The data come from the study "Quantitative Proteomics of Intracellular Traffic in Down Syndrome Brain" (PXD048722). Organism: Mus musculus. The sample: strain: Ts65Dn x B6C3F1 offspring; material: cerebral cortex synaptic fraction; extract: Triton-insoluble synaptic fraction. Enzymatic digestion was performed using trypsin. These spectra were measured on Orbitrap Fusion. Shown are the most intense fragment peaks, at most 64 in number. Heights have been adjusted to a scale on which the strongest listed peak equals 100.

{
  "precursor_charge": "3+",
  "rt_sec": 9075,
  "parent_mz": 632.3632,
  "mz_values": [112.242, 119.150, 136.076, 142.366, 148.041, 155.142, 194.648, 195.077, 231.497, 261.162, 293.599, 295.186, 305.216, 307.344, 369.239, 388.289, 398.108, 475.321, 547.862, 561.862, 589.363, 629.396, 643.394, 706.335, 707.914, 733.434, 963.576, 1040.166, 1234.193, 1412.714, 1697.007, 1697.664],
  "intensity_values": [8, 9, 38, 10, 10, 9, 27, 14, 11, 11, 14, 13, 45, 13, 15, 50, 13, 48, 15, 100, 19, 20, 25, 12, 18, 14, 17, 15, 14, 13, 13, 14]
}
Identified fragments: b2 at 475.321, b3 at 589.363, b5(2+) at 561.862, b6(2+) at 643.394, b7(2+) at 707.914, y2-H2O at 261.162, Y immonium at 136.076, intact tag at 305.216
Potential peptides: {"[TMTpro]-GINTK[TMTpro]YETTIF": "98%"}
PTMs: a TMTpro tag on the N-terminus and a TMTpro tag on K5
Chemical formula: C75[13C]14H141N15[15N]4O25
Error: -1.0 ppm
Cleavages seen: 5 of 10
Protein match: Ankyrin repeat and sterile alpha motif domain-containing protein 1B (Anks1b, Q8BIZ1)
Neutral mass: 1894.068 Da